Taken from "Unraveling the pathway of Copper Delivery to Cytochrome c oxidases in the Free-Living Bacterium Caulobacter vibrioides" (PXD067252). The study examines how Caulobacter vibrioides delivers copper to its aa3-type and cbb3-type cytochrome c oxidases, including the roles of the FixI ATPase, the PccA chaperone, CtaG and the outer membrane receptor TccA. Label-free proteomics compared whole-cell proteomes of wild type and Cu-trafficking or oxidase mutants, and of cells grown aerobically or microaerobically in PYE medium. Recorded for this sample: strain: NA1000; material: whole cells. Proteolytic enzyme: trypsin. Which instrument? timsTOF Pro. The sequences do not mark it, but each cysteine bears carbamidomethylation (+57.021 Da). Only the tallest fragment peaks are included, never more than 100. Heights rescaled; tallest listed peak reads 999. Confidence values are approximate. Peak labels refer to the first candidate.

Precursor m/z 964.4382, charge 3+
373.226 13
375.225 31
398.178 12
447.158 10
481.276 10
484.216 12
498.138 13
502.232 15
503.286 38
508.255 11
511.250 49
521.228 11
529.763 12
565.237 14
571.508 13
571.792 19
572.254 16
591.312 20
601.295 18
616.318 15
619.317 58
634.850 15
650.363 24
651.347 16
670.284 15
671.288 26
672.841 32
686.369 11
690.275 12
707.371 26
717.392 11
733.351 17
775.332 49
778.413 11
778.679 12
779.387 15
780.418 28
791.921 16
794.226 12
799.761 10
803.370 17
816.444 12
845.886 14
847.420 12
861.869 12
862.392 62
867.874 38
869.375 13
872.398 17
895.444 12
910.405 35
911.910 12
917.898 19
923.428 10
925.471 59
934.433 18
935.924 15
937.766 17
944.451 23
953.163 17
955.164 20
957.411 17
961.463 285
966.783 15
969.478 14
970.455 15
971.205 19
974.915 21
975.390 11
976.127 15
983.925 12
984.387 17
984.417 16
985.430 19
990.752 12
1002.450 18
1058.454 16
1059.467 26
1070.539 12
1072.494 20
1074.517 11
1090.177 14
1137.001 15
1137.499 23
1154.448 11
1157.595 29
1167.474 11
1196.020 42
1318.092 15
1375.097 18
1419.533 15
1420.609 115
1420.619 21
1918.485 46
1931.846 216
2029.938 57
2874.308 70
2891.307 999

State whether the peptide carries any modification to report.
Yes, this peptide carries oxidation on M17.

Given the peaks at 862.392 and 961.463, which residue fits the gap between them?
With a residue mass of 99.068, valine (V) matches the gap of 99.071.

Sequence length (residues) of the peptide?
Residue count: 25.

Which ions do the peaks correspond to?
  375.225 y3
  503.286 y4
  650.363 y5
  707.371 y6
  778.413 y7
  925.471 y8
  1072.494 y9
  1420.609 y12
  775.332 y13^2
  867.874 y15^2
  2029.938 y18
  1137.001 y20^2
  619.317 b5
  733.351 b6
  862.392 b7
  961.463 b8
  529.763 b9^2
  1157.595 b10
  910.405 b16^2
  983.925 b17^2
  957.411 y17-NH3^2
  502.232 b4-H2O
  601.295 b5-H2O
  944.451 b8-NH3
  974.915 b17-H2O^2
  975.390 b17-NH3^2
  591.312 a5
  2891.307 prec
  511.250 internal PVGQE
  671.288 internal PVGQEC
  1137.499 y20^2 13C

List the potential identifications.
FKDEVNEVPVGQECGMM(ox)FAGFQDIK
Probability correct: 90%
Could also be: FKDEVNEVPVGQECGM(ox)MFAGFQDIK 10%
These differ only in where the modification sits.

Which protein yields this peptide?
Translation initiation factor IF-2 (infB, Q9AC25), residues 967 to 991.